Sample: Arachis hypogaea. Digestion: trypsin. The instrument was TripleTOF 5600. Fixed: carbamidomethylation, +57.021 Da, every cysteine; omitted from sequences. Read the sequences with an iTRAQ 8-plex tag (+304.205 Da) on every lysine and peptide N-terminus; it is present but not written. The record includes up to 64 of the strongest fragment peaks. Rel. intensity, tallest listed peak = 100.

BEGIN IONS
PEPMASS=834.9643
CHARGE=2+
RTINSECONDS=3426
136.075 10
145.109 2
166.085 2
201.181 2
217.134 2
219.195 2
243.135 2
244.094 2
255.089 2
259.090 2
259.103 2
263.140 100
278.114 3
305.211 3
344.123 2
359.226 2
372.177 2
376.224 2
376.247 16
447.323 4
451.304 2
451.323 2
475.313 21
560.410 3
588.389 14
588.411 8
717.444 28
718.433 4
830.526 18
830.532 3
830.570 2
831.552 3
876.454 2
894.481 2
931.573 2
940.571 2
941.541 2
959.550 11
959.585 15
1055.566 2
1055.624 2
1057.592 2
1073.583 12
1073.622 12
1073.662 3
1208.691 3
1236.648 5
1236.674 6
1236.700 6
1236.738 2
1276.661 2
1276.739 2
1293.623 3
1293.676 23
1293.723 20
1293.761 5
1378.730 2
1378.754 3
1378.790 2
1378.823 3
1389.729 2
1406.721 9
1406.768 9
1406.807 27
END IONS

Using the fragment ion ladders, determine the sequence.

The precursor at m/z 834.9643 with charge 2+ has a neutral mass of 1667.914 Da.

y ladder, starting at 19.018 for water plus a proton, read from the C-terminus:
y1 166.085: +147.067 = F
y2 263.140: +97.055 = P
y3 376.224: +113.084 = L/I
Intact peptide (MH+) less the final y ion: 1292.70 = a stretch that the mass alone does not identify

b series from the N-terminal end, starting value H+ (1.007):
b1 376.247: +375.240 = A with the terminal +304.21
b2 475.313: +99.066 = V
b3 588.411: +113.098 = L/I
b4 717.444: +129.033 = E
b5 830.526: +113.082 = L/I
b6 959.585: +129.059 = E
b7 1073.622: +114.037 = N
b8 1236.674: +163.052 = Y
b9 1293.676: +57.002 = G
b10 1406.768: +113.092 = L/I
From the last b ion to the whole peptide (MH+, less water): 244.14 = a mass that would fit L/I + M

The match is the peptide AVIELENYGLPF. Its calculated mass is 1667.908 Da. Note that the steps do not separate L from I.

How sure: secure
Fragment matches:
136.08  imm(Y)
166.09  y1
243.14  int(IE)
244.09  int(EN)
263.14  y2
278.11  int(NY)
305.21  whole tag
372.18  int(ELE)
376.22  y3
376.25  b1
447.32  a2
475.31  b2
560.41  a3
588.41  b3
717.44  b4
830.53  b5
931.57  a6
959.59  b6
1055.62  b7-18
1073.62  b7
1236.67  b8
1276.66  b9-17
1293.68  b9
1378.79  a10
1406.77  b10